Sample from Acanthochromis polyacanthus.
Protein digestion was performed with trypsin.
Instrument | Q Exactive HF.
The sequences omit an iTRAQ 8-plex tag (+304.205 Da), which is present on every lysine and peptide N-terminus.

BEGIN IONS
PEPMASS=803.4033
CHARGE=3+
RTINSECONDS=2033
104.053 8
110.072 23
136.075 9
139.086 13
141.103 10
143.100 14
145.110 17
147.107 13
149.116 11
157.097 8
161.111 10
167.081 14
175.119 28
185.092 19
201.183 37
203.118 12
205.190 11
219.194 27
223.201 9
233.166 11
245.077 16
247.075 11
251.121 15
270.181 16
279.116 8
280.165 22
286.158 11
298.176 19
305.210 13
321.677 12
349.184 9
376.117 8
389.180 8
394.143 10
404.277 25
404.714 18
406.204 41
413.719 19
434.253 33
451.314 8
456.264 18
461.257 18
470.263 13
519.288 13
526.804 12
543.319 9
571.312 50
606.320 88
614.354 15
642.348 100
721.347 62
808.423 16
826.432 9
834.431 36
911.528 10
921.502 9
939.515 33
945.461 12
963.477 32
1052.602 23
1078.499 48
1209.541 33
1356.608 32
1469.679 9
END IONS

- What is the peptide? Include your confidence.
  EHAPSIIFMDEIDSIGSSR, high

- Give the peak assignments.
  175.119: y1 | 349.184: y3 | 406.204: y4 | 519.288: y5 | 606.320: y6 | 721.347: y7 | 834.431: y8 | 963.477: y9 | 1078.499: y10 | 1209.541: y11 | 1356.608: y12 | 1469.679: y13 | 434.253: b1 | 571.312: b2 | 286.158: b2++ | 642.348: b3 | 321.677: b3++ | 826.432: b5 | 413.719: b5++ | 939.515: b6 | 470.263: b6++ | 1052.602: b7 | 526.804: b7++ | 945.461: b14++ | 389.180: y4-NH3 | 808.423: b5-H2O | 404.714: b5-H2O++ | 921.502: b6-H2O | 461.257: b6-H2O++ | 543.319: a2 | 614.354: a3 | 911.528: a6 | 157.097: internal-PS-CO | 167.081: internal-PS-H2O | 185.092: internal-PS | 245.077: internal-DE | 247.075: internal-MD | 251.121: internal-FM-CO | 279.116: internal-FM | 280.165: internal-PSI-H2O | 298.176: internal-PSI | 376.117: internal-MDE | 394.143: internal-FMD | 104.053: immonium M | 110.072: immonium H | 305.210: intact tag

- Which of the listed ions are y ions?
  y1, y3, y4, y5, y6, y7, y8, y9, y10, y11, y12 and y13.

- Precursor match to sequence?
  Since the calculated m/z is 803.4072, the error works out to -4.8 ppm.